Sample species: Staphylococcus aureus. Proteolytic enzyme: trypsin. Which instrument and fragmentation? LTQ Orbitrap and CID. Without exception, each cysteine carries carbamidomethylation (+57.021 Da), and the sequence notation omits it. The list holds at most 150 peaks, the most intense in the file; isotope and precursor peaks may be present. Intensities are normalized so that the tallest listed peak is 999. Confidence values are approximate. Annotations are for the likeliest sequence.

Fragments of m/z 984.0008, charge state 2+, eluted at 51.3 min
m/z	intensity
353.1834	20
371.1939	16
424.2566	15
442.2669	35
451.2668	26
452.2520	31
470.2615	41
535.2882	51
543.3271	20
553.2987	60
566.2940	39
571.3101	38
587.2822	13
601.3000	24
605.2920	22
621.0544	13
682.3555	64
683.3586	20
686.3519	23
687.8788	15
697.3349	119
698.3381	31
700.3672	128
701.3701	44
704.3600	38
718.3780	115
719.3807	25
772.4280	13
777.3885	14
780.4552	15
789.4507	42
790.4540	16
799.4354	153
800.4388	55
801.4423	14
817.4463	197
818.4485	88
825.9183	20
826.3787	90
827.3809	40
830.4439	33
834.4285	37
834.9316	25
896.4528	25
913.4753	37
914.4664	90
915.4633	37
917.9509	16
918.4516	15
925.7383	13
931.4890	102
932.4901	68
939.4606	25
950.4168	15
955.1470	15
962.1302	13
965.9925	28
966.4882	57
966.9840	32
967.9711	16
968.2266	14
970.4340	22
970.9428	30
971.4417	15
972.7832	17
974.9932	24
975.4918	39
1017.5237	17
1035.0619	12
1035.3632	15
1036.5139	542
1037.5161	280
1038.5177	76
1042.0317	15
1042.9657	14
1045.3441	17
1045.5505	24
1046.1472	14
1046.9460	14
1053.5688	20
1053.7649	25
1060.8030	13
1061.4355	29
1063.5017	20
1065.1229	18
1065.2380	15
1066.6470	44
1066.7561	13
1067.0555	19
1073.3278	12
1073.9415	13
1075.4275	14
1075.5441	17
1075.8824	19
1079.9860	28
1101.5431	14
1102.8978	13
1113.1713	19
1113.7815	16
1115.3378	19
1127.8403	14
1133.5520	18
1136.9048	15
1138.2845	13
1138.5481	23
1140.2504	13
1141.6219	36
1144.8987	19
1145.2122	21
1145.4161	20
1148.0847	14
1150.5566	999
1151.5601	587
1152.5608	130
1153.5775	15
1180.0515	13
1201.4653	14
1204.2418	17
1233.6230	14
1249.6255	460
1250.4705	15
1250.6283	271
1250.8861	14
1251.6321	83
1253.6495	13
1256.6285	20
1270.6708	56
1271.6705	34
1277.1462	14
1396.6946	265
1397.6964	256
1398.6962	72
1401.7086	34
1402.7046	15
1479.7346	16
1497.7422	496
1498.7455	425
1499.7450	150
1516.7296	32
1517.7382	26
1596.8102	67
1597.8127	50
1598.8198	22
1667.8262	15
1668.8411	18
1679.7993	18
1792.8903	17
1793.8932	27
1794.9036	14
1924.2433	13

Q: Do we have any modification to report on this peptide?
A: No, nothing to report.

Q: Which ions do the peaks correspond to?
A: 451.2668 y3 +YIR, 566.2940 y4 +D, 697.3349 y5 +M, 826.3787 y6 +E, 939.4606 y7 +I, 1036.5139 y8 +P, 1150.5566 y9 +N, 1249.6255 y10 +V, 1396.6946 y11 +F, 1497.7422 y12 +T, 1596.8102 y13 +V, 834.4285 y14 2+ +A, 371.1939 b4, 470.2615 b5 +V, 571.3101 b6 +T, 718.3780 b7 +F, 817.4463 b8 +V, 931.4890 b9 +N, 1141.6219 b11 +PI, 1270.6708 b12 +E, 1401.7086 b13 +M, 1516.7296 b14 +D, 1679.7993 b15 +Y, 1792.8903 b16 +I, 1479.7346 y12-H2O, 825.9183 y14-NH3 2+, 353.1834 b4-H2O, 452.2520 b5-H2O, 553.2987 b6-H2O, 700.3672 b7-H2O, 799.4354 b8-H2O, 913.4753 b9-H2O, 914.4664 b9-NH3, 1253.6495 b12-NH3, 442.2669 a5, 789.4507 a8, 974.9932 precursor-H2O 2+, 975.4918 precursor-NH3 2+, 424.2566 internal VNPI, 698.3381 y5 13C, 701.3701 b7-H2O 13C, 719.3807 b7 13C, 790.4540 a8 13C, 800.4388 b8-H2O 13C, 801.4423 b8-H2O 13C2, 818.4485 b8 13C, 827.3809 y6 13C, 834.9316 y14 2+ 13C, 915.4633 b9-NH3 13C, 932.4901 b9 13C, 1037.5161 y8 13C, 1038.5177 y8 13C2, 1151.5601 y9 13C, 1152.5608 y9 13C2, 1250.6283 y10 13C, 1251.6321 y10 13C2, 1271.6705 b12 13C, 1397.6964 y11 13C, 1398.6962 y11 13C2, 1402.7046 b13 13C, 1498.7455 y12 13C, 1499.7450 y12 13C2, 1517.7382 b14 13C, 1597.8127 y13 13C, 1598.8198 y13 13C2, 1793.8932 b16 13C, 1794.9036 b16 13C2

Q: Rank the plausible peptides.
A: EGIAVTFVNPIEMDYIR
Match probability: 0.99
Other candidates: -

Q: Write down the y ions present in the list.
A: y3, y4, y5, y6, y7, y8, y9, y10, y11, y12, y13 and y14.

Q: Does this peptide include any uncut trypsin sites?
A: It has none.

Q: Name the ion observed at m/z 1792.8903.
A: m/z: 1792.8903 | Ion: b16 | Description: the first 16 residues (EGIAVTFVNPIEMDYI), charge 1+